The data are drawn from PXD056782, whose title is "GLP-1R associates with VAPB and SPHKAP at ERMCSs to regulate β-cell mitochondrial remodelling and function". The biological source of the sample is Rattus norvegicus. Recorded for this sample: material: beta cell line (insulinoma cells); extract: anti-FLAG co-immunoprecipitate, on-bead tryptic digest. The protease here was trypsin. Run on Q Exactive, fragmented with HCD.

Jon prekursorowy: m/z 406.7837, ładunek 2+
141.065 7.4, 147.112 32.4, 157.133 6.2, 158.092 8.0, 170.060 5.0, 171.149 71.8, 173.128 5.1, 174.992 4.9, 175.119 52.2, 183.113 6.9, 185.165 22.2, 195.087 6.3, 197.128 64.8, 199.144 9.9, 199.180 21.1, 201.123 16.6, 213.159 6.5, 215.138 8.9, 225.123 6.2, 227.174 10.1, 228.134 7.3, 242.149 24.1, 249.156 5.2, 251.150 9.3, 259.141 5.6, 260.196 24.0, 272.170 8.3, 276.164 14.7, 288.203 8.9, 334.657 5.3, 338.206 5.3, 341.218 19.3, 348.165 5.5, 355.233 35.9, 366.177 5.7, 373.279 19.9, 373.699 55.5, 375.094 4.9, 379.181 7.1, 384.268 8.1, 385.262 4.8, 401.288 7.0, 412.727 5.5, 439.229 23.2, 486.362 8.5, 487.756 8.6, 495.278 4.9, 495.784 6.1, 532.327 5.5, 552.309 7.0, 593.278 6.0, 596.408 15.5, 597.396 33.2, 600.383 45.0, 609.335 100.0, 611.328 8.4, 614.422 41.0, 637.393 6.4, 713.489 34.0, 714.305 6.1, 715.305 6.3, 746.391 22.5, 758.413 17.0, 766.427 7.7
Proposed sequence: VVQLLLK
Posterior probability: 50%
Next best: VVQILLK 50%
These differ only by I and L, which have the same mass.
Neutral mass: 811.553 Da
Peak identities, taking the likeliest candidate: 147.112 = y1, 171.149 = a2, 199.144 = b2, 260.196 = y2, 341.218 = VQL internal, 355.233 = QLL internal, 373.279 = y3, 486.362 = y4, 597.396 = y5-17, 614.422 = y5, 713.489 = y6